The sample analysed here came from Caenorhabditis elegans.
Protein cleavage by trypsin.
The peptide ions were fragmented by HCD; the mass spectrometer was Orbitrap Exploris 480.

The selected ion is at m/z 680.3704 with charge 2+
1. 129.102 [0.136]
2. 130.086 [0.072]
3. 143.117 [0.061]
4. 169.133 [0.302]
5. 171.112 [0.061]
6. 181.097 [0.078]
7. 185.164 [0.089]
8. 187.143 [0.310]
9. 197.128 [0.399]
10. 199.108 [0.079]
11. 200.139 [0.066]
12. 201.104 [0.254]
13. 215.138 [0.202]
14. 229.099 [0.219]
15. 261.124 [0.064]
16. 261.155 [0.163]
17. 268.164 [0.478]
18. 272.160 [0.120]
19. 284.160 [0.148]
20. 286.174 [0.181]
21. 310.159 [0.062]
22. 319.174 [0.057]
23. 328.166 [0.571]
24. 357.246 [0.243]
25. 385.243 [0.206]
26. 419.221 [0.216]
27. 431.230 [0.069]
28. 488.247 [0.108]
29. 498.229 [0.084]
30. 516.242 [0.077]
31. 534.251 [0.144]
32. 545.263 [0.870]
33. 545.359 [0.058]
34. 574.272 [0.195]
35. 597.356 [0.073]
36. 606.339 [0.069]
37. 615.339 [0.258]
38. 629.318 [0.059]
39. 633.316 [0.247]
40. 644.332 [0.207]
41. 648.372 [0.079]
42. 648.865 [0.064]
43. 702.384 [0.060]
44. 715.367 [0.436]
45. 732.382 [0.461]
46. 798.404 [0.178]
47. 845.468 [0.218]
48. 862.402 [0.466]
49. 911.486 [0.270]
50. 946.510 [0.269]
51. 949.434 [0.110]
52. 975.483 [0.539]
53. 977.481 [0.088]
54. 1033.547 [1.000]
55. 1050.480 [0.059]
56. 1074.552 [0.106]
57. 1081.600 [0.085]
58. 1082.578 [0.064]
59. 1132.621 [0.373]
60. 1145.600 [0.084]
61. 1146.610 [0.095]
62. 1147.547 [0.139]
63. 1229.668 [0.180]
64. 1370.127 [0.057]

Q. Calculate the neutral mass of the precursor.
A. Evaluating 2 × (m/z − 1.00728) gives 1358.726 Da.

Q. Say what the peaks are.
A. 187.14 [a2] | 197.13 [b2-H2O] | 215.14 [b2] | 268.16 [b3-H2O] | 272.16 [TAV internal] | 286.17 [b3] | 319.17 [y3] | 357.25 [a4] | 385.24 [b4] | 431.23 [AVLM[+15.9949] internal] | 488.25 [y9^2+] | 545.26 [y5] | 644.33 [y6] | 715.37 [y7] | 798.40 [y8-CH4SO] | 862.40 [y8] | 911.49 [y9-CH4SO] | 975.48 [y9] | 1074.55 [y10] | 1081.60 [y11-CH4SO] | 1145.60 [y11] | 1146.61 [y11 isotope]

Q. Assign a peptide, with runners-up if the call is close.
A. ITAVLM[+15.9949]AVPEGSR (0.99)